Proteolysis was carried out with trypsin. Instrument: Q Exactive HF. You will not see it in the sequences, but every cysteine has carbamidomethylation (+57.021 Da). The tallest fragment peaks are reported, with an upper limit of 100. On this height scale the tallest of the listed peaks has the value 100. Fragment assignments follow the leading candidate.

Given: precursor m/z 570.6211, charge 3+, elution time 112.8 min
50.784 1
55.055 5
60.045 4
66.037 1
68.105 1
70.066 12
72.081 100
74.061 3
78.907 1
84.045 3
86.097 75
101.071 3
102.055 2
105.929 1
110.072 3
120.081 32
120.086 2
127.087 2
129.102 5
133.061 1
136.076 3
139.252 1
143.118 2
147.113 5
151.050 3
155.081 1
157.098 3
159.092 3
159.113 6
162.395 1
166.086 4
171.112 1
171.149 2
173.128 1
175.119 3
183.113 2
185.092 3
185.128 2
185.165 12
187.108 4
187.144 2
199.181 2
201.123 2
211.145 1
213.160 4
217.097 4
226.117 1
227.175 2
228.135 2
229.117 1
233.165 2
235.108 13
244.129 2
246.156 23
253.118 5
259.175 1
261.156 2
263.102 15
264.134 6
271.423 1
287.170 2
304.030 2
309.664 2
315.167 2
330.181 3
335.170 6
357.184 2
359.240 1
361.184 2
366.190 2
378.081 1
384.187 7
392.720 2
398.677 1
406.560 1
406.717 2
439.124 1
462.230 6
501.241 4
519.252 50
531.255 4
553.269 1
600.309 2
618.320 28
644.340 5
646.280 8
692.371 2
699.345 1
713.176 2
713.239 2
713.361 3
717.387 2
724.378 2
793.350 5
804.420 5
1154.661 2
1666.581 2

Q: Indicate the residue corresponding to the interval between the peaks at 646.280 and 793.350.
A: For a gap of 147.070, the match is phenylalanine (F), with residue mass 147.068.

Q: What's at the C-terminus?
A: Arginine, written R.

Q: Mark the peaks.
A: 60.045 is imm(S), 70.066 is imm(P), 72.081 is imm(V), 74.061 is imm(T), 84.045 is imm(Q-17), 86.097 is imm(L/I), 101.071 is imm(Q), 120.081 is imm(F), 129.102 is internal VG-28, 157.098 is internal VG, 159.113 is internal SV-28, 173.128 is internal LS-28, 175.119 is y1, 183.113 is internal LS-18, 185.092 is internal PS, 187.108 is internal SV, 201.123 is internal LS, 235.108 is a2, 246.156 is y2, 263.102 is b2, 309.664 is y6^2, 361.184 is y3, 384.187 is internal PSAQ, 462.230 is y4, 501.241 is y5-18, 519.252 is y5, 531.255 is internal PSAQF, 600.309 is y6-18, 618.320 is y6, 644.340 is internal PSAQFL, 646.280 is b6, 717.387 is y7, 724.378 is y14^2, 793.350 is b7, 804.420 is y8

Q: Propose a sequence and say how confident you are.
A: FDPSAQFLSVVGTDAR - 0.99

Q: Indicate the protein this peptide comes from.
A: Pre-mRNA-processing factor 19 (CNAG_01733, J9W1J2), residues 445 to 460.

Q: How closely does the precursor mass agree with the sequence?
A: Expected m/z 570.6213; deviation -0.3 ppm.